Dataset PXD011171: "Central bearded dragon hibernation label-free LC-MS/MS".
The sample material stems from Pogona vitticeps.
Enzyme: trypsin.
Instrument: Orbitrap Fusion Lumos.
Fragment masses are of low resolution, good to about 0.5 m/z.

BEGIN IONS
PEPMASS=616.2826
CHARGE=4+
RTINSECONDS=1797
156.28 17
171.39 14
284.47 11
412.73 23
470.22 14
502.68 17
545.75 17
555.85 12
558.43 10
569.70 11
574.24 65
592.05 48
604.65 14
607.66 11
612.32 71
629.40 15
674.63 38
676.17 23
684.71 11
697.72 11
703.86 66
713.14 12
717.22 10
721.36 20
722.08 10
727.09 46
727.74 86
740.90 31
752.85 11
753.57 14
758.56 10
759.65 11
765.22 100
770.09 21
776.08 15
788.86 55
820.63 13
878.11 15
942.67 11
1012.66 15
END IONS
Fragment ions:
* 156.28 = y1 +H
* 558.43 = y4 +HHQ
* 629.40 = y5 +A
* 555.85 = y10^2+
* 684.71 = y12^2+ +QE
* 752.85 = y13^2+ +H
* 502.68 = y13^3+
* 878.11 = y15^2+ +HI
* 942.67 = y16^2+ +E
* 674.63 = y17^3+ +H
* 171.39 = b2 +VA
* 820.63 = b15^2+
* 770.09 = b21^3+
* 1012.66 = b19-H2O^2+
* 284.47 = b3 or y2
* 727.09 = y19^3+ or b20^3+
Top candidate: VAIASHEHIHQEGDDGHAHHQH
Probability: 0.99
Not ruled out: none found
Mods: none; Molecular formula: C103H148N38O34; Calculated mass: 2461.1020 Da; Intensity explained: 27%; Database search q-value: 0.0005; Organism: Pogona vitticeps; Neutral mass: 2461.101 Da; Residues whose order the peaks leave open: V1-A2, I3-S5, H8-I9, Q11-E12, G13-D15, G16-H17, H19-Q21